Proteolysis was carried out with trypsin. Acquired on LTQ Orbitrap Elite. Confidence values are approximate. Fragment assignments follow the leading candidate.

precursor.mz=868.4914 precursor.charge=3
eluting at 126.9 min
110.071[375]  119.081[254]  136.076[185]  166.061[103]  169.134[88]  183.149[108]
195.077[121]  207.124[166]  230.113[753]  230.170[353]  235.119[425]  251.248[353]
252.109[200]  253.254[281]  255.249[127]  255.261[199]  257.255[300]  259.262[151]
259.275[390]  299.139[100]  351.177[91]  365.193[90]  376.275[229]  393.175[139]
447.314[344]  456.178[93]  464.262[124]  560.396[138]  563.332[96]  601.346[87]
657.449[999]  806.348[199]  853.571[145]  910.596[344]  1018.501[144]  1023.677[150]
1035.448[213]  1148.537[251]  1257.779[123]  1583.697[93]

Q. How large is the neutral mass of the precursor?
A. By the relation M = (m/z − 1.00728) × 3, M is 2602.452 Da.

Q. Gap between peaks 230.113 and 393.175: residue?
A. The spacing comes out at 163.062. That corresponds to tyrosine (Y), residue mass 163.063.

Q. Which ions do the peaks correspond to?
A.
376.28 y1
447.31 y2
560.40 y3
657.45 y4
853.57 y6
910.60 y7
1023.68 y8
1257.78 y10
230.11 b2
393.18 b3
1035.45 b8
1148.54 b9
207.12 internal-PH-CO
235.12 internal-PH
252.11 internal-HN
351.18 internal-VHN
365.19 internal-HNI
456.18 internal-YYE
464.26 internal-VHNI
601.35 internal-PHIGPV
110.07 immonium H
136.08 immonium Y
230.17 cleaved tag

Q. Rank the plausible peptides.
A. TQYYEVHNIVVPHIGPVPIAK(tmt)
Confidence in the match: 99%

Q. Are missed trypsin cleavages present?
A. It has none.

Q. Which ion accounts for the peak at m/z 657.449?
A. m/z 657.449 is assigned as y4, that is, the last 4 residues (PIAK), charge 1+.